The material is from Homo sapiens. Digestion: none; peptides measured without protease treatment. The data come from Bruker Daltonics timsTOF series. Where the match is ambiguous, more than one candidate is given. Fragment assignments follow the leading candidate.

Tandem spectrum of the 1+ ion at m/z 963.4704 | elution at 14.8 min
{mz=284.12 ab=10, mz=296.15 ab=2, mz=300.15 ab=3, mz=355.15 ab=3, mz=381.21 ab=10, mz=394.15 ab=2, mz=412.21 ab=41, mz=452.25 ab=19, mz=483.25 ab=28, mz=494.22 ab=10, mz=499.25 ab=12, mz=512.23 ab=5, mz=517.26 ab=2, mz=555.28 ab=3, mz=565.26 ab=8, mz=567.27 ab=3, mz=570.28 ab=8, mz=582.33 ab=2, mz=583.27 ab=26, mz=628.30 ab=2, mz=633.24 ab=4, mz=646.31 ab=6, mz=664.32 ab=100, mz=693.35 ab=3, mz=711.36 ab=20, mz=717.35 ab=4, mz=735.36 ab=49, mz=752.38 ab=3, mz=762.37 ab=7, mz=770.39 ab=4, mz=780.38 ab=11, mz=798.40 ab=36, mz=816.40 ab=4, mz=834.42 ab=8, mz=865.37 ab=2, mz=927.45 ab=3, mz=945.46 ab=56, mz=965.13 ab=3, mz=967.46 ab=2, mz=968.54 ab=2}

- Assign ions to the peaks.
  APD internal 284.12, APDA internal 355.15, y3 381.21, PDAK internal 412.21, y4 452.25, b5-H2O 494.22, PDAKS internal 499.25, b5 512.23, a6 555.28, b6-H2O 565.26, y5 567.27, b6 583.27, y6-H2O 646.31, y6 664.32, b7-H2O 693.35, b7 711.36, y7-H2O 717.35, y7 735.36, a8 770.39, b8-H2O 780.38, b8 798.40, y8 834.42, precursor-H2O 945.46

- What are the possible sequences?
  EVAPDAKSF (0.99)